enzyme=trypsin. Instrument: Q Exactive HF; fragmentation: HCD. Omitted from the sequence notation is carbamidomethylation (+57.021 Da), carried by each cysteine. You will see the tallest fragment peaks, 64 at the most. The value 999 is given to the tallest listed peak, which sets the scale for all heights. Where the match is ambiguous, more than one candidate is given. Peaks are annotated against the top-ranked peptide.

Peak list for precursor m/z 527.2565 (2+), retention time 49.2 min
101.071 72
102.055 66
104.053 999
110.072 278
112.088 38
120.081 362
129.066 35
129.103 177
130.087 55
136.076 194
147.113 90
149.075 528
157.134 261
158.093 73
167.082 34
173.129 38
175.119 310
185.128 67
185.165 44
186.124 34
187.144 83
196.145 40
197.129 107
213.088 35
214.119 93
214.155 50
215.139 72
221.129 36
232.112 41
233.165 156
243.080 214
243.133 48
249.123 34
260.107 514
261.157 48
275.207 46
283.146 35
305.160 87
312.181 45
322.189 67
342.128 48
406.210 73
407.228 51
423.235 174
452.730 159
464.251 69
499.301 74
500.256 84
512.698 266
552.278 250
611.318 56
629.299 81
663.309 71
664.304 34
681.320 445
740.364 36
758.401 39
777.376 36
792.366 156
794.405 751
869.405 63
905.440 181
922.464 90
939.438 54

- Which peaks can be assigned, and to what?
  y1 +R = 175.119, y2 +F = 322.189, y3 +T = 423.235, y4 +E = 552.278, y5 +E = 681.320, y6 +I = 794.405, y7 +Q = 922.464, b2 +MQ = 260.107, y1-17 = 158.093, y2-17 = 305.160, y3-17 = 406.210, y5-18 = 663.309, y6-17 = 777.376, y7-17 = 905.440, y7-18^2 = 452.730, b2-17 = 243.080, a2 = 232.112, internal IE-28 = 215.139, internal TF-28 = 221.129, internal IE = 243.133, internal TF = 249.123, Imm-Q = 101.071, Imm-E = 102.055, Imm-M = 104.053, Imm-R-17 = 112.088, Imm-F = 120.081

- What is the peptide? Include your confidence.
  MQIEETFR
Confidence: confident

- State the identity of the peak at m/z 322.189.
  The m/z 322.189 peak is y2, meaning the last 2 residues (FR), charge 1+.